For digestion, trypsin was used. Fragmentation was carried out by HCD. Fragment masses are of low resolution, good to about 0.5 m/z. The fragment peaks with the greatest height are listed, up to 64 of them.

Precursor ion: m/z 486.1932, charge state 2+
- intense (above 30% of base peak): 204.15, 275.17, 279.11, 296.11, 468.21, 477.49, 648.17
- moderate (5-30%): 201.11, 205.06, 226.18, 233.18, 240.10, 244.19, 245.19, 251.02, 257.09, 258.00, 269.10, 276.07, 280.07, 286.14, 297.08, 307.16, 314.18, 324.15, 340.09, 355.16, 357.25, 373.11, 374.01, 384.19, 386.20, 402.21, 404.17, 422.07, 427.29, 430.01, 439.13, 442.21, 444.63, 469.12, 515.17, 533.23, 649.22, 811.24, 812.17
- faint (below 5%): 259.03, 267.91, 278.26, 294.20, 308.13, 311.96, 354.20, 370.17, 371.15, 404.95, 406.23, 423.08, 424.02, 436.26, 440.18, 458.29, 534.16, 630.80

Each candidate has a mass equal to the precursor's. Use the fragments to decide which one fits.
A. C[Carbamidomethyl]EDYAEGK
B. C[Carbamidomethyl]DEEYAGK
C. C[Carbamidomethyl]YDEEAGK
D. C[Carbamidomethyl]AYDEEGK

Answer: C

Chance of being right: 99%
Marked peaks: y2 at 204.15, y3 at 275.17, a2 at 296.11, b2 at 324.15, y4-H2O at 386.20, y4 at 404.17, b3 at 439.13, b3 iso1 at 440.18, prec-H2O++ at 477.49, y5 at 533.23, y5 iso1 at 534.16, y6 at 648.17, y6 iso1 at 649.22, y7 at 811.24, y7 iso1 at 812.17